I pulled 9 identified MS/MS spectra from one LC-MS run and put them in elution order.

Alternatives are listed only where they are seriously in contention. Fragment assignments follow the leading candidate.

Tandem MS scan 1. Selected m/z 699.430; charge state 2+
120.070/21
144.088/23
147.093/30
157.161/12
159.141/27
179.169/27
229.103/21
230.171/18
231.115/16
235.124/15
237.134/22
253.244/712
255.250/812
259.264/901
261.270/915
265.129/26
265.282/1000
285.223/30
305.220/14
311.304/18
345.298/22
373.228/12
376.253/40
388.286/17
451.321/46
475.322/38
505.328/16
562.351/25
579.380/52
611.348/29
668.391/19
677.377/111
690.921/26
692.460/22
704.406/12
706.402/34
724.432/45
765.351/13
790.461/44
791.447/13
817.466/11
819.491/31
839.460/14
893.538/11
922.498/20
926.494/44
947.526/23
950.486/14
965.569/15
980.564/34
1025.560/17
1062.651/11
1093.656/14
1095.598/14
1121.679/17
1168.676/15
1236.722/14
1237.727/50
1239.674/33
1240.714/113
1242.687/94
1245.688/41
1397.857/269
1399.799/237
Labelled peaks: 451.321 (y1), 579.380 (y2), 692.460 (y3), 893.538 (y5), 980.564 (y6), 505.328 (b2), 706.402 (b4), 819.491 (b5), 562.351 (y2-NH3), 690.921 (parent-NH3 2+), 1397.857 (parent)
Likeliest peptide: [TMTpro]-ISSNIQK[TMTpro] [0.90]
PTMs: a TMTpro tag on the N-terminus and a TMTpro tag on K7

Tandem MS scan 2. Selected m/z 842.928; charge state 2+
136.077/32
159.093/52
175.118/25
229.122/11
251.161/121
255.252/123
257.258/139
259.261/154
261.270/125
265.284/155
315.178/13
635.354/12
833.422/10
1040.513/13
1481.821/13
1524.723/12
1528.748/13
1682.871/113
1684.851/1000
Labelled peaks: 175.118 (y1), 635.354 (b4), 1040.513 (b8), 1684.851 (parent), 136.077 (immonium Y), 159.093 (immonium W)
Likeliest peptide: [TMTpro]-GMAAAGNYAWVNR [0.90]
PTMs: a TMTpro tag on the N-terminus
Species: Cricetulus griseus

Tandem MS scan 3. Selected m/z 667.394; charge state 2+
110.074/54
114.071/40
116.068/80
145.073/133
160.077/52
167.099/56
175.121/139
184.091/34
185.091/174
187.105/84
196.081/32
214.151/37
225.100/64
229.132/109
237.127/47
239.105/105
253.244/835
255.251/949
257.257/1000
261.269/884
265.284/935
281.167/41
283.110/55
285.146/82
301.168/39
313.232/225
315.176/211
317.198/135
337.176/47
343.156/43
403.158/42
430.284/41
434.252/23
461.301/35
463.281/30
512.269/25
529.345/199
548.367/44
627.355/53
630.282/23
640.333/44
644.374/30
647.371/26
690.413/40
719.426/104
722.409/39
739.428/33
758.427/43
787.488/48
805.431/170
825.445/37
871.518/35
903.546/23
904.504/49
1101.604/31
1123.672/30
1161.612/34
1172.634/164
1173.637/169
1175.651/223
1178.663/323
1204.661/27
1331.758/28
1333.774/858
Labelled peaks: 175.121 (y1), 317.198 (y3), 430.284 (y4), 529.345 (y5), 644.374 (y6), 758.427 (y7), 463.281 (b2), 690.413 (b4), 805.431 (b5), 904.504 (b6), 229.132 (y2-NH3), 627.355 (y6-NH3), 548.367 (a3), 1333.774 (parent)
Likeliest peptide: [TMTpro]-SALNDVLAAR [0.90]
PTMs: a TMTpro tag on the N-terminus

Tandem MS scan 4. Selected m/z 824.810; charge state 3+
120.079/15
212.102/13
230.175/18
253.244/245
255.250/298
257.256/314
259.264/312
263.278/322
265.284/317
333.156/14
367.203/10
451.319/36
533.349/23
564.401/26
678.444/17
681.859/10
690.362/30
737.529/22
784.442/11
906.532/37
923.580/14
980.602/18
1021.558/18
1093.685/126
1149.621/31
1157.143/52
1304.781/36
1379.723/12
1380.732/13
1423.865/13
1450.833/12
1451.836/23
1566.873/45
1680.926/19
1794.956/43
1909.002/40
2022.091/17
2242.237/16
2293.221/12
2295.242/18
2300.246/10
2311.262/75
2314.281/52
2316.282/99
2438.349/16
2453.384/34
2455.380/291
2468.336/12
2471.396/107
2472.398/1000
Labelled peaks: 451.319 (y1), 564.401 (y2), 678.444 (y3), 906.532 (y5), 1021.558 (y6), 1379.723 (y9), 690.362 (y9 2+), 923.580 (b3), 980.602 (b4), 1093.685 (b5), 1304.781 (b7), 1451.836 (b8), 1566.873 (b9), 1680.926 (b10), 1794.956 (b11), 1909.002 (b12), 2022.091 (b13), 2472.398 (parent), 120.079 (immonium F), 1380.732 (y9 M+1)
Likeliest peptide: [TMTpro]-K[TMTpro]GEGLPNFDNNNIK[TMTpro] [0.90]
PTMs: a TMTpro tag on the N-terminus, a TMTpro tag on K1 and a TMTpro tag on K14

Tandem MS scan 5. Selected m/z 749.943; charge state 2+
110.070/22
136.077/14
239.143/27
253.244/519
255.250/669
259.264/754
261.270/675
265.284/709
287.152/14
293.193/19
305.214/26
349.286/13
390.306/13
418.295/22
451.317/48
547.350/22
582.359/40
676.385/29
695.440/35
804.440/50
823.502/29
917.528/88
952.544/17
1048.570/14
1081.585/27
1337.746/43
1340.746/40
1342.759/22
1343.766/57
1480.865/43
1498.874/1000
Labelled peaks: 451.317 (y1), 582.359 (y2), 695.440 (y3), 823.502 (y4), 952.544 (y5), 1081.585 (y6), 418.295 (b1), 547.350 (b2), 676.385 (b3), 804.440 (b4), 917.528 (b5), 1048.570 (b6), 390.306 (a1), 1498.874 (parent), 305.214 (intact tag)
Likeliest peptide: [TMTpro]-LEEQLMK[TMTpro] [0.90]
PTMs: a TMTpro tag on the N-terminus and a TMTpro tag on K7

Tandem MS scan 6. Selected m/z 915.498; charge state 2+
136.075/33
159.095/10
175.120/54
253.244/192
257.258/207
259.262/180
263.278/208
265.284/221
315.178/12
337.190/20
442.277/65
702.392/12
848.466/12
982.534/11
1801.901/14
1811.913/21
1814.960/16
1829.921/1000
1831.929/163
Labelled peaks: 175.120 (y1), 442.277 (y4), 848.466 (y8), 982.534 (b5), 136.075 (immonium Y)
Likeliest peptide: [TMTpro]-LLQC[Carbamidomethyl]YPPPDPAVR [0.90]
PTMs: a TMTpro tag on the N-terminus and carbamidomethylation on C4
Species: Cricetulus griseus

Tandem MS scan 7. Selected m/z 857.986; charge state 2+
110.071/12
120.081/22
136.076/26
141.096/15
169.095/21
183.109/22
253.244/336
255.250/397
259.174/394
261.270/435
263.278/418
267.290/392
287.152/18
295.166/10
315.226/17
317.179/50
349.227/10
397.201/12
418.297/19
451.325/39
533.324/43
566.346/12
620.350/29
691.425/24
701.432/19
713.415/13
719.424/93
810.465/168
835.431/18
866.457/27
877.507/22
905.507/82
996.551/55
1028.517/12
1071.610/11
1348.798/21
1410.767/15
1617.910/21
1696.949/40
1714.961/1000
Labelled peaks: 566.346 (y2), 713.415 (y3), 810.465 (y4), 996.551 (y5), 418.297 (b1), 533.324 (b2), 620.350 (b3), 719.424 (b4), 905.507 (b5), 691.425 (a4), 877.507 (a5), 1714.961 (parent), 120.081 (immonium F)
Likeliest peptide: [TMTpro]-IDSVWPFDK[TMTpro] [0.90]
PTMs: a TMTpro tag on the N-terminus and a TMTpro tag on K9

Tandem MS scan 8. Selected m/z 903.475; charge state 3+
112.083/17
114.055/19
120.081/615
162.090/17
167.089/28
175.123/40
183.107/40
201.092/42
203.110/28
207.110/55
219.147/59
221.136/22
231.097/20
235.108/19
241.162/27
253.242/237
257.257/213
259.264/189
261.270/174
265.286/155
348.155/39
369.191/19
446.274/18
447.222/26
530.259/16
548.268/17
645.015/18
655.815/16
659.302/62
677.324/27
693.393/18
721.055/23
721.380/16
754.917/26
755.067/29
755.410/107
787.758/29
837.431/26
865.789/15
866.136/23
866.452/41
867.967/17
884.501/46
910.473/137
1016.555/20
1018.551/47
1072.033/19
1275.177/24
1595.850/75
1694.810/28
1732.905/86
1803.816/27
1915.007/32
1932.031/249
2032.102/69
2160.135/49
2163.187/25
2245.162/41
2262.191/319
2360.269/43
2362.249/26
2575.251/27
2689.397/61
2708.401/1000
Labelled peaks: 446.274 (y4), 754.917 (y11 2+), 1595.850 (y12), 1732.905 (y13), 910.473 (y14 2+), 2032.102 (y16), 1016.555 (y16 2+), 2262.191 (y18), 787.758 (y19 3+), 865.789 (y21 3+), 114.055 (b1), 348.155 (b3), 447.222 (b4), 548.268 (b5), 677.324 (b6), 1915.007 (y15-H2O), 530.259 (b5-H2O), 659.302 (b6-H2O), 2245.162 (b18-H2O), 2708.401 (parent), 120.081 (immonium F)
Likeliest peptide: [Acetyl]-ASFVTEVLSHSGSLEK[TMTpro]EDLGTR [0.90]
PTMs: acetylation on the N-terminus and a TMTpro tag on K16
Species: Cricetulus griseus

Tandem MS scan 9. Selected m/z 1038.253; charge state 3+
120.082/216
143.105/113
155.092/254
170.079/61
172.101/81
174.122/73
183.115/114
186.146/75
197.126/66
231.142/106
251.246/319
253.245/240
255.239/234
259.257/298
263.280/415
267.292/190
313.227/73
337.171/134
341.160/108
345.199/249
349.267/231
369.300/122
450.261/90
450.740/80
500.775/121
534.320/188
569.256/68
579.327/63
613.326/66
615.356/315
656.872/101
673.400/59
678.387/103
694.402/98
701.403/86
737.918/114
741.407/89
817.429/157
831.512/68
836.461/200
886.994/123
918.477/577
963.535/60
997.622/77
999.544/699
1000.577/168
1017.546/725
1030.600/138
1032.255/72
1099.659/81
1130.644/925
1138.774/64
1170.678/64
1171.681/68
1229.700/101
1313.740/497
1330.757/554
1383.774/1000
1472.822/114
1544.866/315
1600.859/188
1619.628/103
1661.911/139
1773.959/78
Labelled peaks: 673.400 (y6), 1000.577 (y9), 1099.659 (y10), 1170.678 (y11), 534.320 (b2), 817.429 (b5), 918.477 (b6), 1017.546 (b7), 1130.644 (b8), 1229.700 (b9), 1330.757 (b10), 1472.822 (b12), 1600.859 (b14), 999.544 (b7-H2O), 1313.740 (b10-NH3), 1383.774 (b11-H2O), 1032.255 (parent-H2O 3+), 1171.681 (y11 M+1)
Likeliest peptide: [TMTpro]-TQPGETVLVTAAAGATGLAVIDVATNVLR [0.90]
PTMs: a TMTpro tag on the N-terminus

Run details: Material from Cricetulus griseus was analysed. Conditions of this sample: run type: fraction series; strain: CHO-K1 GS; material: cells; extract: tryptic peptides, high pH reversed-phase fraction; fraction: fraction 3. The proteins were cleaved with trypsin. Instrument | timsTOF Pro.